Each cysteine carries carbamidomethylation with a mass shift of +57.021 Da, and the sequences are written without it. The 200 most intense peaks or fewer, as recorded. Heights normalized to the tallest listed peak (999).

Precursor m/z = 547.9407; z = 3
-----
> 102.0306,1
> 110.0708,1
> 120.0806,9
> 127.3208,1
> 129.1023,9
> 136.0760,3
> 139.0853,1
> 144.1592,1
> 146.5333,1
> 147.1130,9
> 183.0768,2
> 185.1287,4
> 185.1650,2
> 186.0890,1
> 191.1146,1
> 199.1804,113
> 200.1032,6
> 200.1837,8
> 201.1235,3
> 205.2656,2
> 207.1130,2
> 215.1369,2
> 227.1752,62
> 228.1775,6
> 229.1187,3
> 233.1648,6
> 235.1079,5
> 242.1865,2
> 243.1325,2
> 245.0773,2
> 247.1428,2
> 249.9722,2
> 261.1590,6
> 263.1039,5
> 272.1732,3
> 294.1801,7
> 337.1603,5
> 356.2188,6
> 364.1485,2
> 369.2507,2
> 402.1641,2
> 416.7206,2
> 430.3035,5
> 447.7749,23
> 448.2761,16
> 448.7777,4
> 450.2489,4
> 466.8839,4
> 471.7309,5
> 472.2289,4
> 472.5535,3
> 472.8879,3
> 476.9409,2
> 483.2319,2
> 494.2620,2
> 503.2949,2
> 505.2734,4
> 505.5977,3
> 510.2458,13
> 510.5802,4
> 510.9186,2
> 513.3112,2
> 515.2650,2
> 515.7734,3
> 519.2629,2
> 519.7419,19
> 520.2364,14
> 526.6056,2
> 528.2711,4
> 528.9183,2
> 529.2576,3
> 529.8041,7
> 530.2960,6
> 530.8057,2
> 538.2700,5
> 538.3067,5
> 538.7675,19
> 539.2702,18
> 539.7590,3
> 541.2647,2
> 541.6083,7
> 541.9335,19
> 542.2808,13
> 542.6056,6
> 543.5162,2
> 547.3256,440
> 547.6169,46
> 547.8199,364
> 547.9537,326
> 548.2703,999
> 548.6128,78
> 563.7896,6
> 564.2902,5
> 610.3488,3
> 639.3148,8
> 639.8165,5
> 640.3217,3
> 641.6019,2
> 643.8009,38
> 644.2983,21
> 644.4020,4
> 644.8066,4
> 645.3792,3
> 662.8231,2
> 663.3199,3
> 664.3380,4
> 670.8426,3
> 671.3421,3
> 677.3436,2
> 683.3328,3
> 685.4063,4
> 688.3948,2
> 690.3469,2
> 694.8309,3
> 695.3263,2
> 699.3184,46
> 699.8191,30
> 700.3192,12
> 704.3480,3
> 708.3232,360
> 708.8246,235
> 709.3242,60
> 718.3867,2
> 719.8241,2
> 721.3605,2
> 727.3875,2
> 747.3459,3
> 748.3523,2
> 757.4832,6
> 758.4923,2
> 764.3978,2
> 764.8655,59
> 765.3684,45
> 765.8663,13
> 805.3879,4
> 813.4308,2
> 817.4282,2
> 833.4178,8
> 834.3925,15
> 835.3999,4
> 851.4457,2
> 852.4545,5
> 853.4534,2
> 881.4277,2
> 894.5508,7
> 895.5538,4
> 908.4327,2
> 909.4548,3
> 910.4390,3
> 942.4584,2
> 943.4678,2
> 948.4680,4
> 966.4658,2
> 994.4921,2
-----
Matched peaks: y1 (147.1130) | y6 (805.3879) | y7 (942.4584) | y7++ (471.7309) | y8++ (528.2711) | y9++ (563.7896) | y10++ (643.8009) | y11++ (708.3232) | y11+++ (472.5535) | y12++ (764.8655) | y12+++ (510.2458) | b2 (227.1752) | b3 (356.2188) | y1-H2O (129.1023) | y8-H2O++ (519.2629) | y11-H2O++ (699.3184) | a2 (199.1804) | p-H2O+++ (541.9335) | int(AL) (185.1287) | int(IE-CO) (215.1369) | int(IE) (243.1325) | imm(H) (110.0708) | a2 isotope (200.1837) | b2 isotope (228.1775) | y7++ isotope (472.2289) | y11+++ isotope (472.8879) | y12+++ isotope (510.5802) | y12+++ 2nd isotope (510.9186) | y9++ isotope (564.2902) | y10++ isotope (644.2983) | y11-H2O++ isotope (699.8191) | y11-H2O++ 2nd isotope (700.3192) | y11++ isotope (708.8246) | y11++ 2nd isotope (709.3242) | y12++ isotope (765.3684) | y12++ 2nd isotope (765.8663) | y7 isotope (943.4678)
Possible identities:
#1 LIECALHCEQLQK	confident
PTMs: only the fixed ones
Molecular formula: C69H116N20O22S2
Theoretical neutral mass: 1640.8014 Da
Bonds covered: 8 of 12
Observed mass: 1640.800 Da
Residues the ladder does not order: C8-Q12

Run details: Conditions of this sample: run type: standard. For these spectra the fragmentation method was HCD. Sample: chemically synthesised peptides.